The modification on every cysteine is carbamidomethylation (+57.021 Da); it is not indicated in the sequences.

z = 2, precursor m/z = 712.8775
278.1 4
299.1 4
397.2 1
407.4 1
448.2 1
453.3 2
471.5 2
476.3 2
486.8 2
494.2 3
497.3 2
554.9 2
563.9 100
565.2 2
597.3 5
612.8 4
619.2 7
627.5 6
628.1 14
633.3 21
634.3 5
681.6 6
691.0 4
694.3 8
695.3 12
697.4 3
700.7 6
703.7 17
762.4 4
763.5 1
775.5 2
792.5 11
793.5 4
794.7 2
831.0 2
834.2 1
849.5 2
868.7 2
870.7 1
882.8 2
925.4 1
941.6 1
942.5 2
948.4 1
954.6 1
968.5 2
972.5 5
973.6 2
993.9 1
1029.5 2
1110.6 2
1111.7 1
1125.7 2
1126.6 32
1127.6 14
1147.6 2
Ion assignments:
- 278.1: y2
- 633.3: y5
- 762.4: y6
- 972.5: y8
- 486.8: y8++
- 1029.5: y9
- 1126.6: y10
- 563.9: y10++
- 628.1: y11++
- 299.1: b3
- 792.5: b8
- 1147.6: b11
- 775.5: b8-NH3
- 703.7: prec-H2O++
- 634.3: y5 13C
- 763.5: y6 13C
- 793.5: b8 13C
- 973.6: y8 13C
- 1127.6: y10 13C
Likeliest peptide: VAQPGPLEPEEPR(+6.02) 99%
PTMs: a heavy SILAC label on R13
Chemical formula: C56[13C]6H99N17O21
Matched intensity: 70%
Bond coverage: 7 of 12
From protein: DDRGK domain-containing protein 1 (DDRGK1, Q96HY6)
Precursor neutral mass: 1423.740 Da

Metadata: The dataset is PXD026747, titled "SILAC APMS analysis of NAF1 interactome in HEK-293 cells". Sampled organism(s): Homo sapiens. Recorded for this sample: strain: Flp-In T-REx 293; material: cells; time: 3 h induction. The proteins had been digested by trypsin. These spectra were measured on LTQ Orbitrap Elite. Fragment m/z values are accurate only to about 0.5.